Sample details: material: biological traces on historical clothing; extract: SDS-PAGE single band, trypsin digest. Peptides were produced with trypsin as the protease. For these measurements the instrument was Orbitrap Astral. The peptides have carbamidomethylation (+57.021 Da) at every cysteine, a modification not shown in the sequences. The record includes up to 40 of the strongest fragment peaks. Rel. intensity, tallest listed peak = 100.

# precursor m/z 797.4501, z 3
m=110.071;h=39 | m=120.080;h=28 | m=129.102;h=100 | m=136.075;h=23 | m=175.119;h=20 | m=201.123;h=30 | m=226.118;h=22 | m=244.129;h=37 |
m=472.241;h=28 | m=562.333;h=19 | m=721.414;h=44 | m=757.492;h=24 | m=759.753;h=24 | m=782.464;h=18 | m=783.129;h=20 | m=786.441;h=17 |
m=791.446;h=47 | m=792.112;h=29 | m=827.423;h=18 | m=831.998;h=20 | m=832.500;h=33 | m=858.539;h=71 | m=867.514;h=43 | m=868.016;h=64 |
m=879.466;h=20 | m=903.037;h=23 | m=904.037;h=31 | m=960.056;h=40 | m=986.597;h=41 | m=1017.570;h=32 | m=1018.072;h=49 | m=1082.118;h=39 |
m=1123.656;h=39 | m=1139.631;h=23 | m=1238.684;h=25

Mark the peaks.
[(175.119, "y1"), (757.492, "y7"), (858.539, "y8"), (986.597, "y9"), (1123.656, "y10"), (562.333, "y10^2+"), (1238.684, "y11"), (782.464, "y14^2+"), (831.998, "y15^2+"), (867.514, "y16^2+"), (903.037, "y17^2+"), (1017.570, "y19^2+"), (721.414, "y20^3+"), (759.753, "y21^3+"), (827.423, "b8"), (201.123, "a2"), (791.446, "precursor-18^3+"), (244.129, "internal DK"), (110.071, "imm. H"), (832.500, "y15^2+ isotope"), (868.016, "y16^2+ isotope"), (1018.072, "y19^2+ isotope")]

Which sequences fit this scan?
LDKNDAAVLLVDHQTGLLSLVR
Certainty: 0.98